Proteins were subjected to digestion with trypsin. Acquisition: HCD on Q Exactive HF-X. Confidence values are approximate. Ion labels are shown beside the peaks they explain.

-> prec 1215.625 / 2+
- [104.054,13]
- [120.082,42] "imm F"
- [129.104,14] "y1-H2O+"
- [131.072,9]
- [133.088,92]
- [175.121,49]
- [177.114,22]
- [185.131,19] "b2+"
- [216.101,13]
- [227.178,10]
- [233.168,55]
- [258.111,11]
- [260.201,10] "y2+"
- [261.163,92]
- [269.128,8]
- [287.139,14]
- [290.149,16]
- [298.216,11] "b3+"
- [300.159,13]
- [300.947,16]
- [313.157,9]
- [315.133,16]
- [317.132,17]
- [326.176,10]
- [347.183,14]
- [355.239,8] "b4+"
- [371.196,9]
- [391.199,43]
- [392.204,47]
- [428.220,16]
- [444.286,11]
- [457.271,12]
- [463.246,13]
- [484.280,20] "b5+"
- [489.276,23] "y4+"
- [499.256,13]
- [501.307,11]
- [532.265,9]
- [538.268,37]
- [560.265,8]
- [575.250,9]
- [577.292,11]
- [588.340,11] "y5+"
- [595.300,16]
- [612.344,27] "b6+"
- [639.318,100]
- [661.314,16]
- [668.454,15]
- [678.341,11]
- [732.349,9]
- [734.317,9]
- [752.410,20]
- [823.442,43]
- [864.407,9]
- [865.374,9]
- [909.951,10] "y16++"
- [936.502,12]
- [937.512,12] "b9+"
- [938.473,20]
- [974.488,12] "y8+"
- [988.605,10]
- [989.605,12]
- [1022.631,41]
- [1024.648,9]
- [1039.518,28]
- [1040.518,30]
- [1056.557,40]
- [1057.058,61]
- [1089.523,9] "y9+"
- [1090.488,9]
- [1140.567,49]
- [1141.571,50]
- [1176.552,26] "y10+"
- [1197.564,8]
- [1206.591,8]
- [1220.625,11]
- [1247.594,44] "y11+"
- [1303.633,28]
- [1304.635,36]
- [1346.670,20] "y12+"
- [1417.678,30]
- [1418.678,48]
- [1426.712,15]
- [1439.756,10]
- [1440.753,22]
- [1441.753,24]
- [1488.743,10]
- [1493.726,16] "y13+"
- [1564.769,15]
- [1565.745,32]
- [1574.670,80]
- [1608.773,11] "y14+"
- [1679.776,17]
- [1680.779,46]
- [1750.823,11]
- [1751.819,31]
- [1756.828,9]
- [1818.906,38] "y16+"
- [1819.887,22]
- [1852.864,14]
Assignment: ALLGEQPLDFVASDEQEVNDLK
Confidence in the match: 99%
Calculated monoisotopic mass: 2429.1962 Da
Intensity explained: 17%
Bond coverage: 15 of 21
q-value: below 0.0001
Protein match: tRNA dimethylallyltransferase (miaA, A0A9Q3XTZ3)
Species: Leuconostoc gasicomitatum
Precursor neutral mass: 2429.235 Da
Order not fixed by the main ion series: A1-L2, P7-L8, E15-E17, N19-D20, L21-K22